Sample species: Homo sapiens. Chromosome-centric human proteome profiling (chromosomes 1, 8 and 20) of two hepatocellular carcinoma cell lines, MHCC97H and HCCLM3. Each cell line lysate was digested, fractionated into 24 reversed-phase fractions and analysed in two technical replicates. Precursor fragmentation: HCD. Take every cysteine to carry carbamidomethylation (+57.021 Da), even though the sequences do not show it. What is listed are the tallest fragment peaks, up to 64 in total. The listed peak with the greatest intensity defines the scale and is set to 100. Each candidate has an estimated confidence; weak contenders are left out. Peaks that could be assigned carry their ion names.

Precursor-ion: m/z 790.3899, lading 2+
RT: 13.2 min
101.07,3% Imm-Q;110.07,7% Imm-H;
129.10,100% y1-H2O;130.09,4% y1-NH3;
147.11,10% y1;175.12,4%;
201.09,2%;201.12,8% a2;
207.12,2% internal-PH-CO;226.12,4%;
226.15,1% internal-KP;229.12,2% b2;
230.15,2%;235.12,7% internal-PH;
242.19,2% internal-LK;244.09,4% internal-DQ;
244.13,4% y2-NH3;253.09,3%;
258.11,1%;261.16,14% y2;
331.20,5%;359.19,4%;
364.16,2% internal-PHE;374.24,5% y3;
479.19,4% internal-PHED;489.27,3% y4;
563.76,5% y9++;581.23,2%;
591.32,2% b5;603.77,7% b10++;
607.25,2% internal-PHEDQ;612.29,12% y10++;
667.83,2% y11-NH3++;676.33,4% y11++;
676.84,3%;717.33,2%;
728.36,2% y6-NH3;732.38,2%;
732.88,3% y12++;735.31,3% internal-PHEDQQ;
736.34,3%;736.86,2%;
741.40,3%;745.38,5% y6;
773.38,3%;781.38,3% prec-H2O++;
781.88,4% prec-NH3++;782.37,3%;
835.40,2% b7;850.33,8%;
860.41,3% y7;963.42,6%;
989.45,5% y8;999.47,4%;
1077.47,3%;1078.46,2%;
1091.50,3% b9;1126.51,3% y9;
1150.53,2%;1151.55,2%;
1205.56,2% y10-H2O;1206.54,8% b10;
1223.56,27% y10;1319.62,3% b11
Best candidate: DLKPHEDQQDINK (high)
Molecular formula: C66H106N20O25; Theoretical neutral mass: 1578.7638 Da; Backbone bonds with an ion: 11 of 12; Stretches of unproven order: none